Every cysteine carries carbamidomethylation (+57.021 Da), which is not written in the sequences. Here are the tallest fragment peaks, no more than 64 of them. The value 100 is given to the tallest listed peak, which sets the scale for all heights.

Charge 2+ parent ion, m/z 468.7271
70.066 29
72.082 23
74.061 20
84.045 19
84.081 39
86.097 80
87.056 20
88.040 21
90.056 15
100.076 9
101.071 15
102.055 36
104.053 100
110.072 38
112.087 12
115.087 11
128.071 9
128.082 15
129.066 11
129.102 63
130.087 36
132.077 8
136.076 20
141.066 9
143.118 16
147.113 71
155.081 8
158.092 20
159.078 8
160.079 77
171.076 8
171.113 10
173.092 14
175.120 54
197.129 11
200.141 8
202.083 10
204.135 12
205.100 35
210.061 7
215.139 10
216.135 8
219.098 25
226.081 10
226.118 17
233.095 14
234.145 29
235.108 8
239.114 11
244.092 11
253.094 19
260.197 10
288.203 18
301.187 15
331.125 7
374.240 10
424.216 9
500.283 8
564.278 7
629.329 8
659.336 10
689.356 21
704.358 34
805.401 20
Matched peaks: 147.11 y_1 +K | 260.20 y_2 +L | 374.24 y_3 +N | 704.36 y_6 +SNE | 805.40 y_7 +T | 233.10 b_2 +MT | 129.10 y_1-H2O | 130.09 y_1-NH3 | 205.10 a_2 | 331.13 int. SNE | 74.06 immonium T | 84.05 immonium E-H2O | 84.08 immonium K-NH3 | 86.10 immonium L/I | 87.06 immonium N | 102.06 immonium E | 104.05 immonium M
Best hit: MTSNENLK [98%]
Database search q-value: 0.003 | From protein: CUB_2 domain-containing protein (C34H4.2, O45143) | Protein positions: 166-173 | Organism: Caenorhabditis elegans | Neutral mass: 935.440 Da

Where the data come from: Species listed for the study: Caenorhabditis elegans and Homo sapiens. Protein cleavage by trypsin. Acquisition: HCD on Q Exactive HF.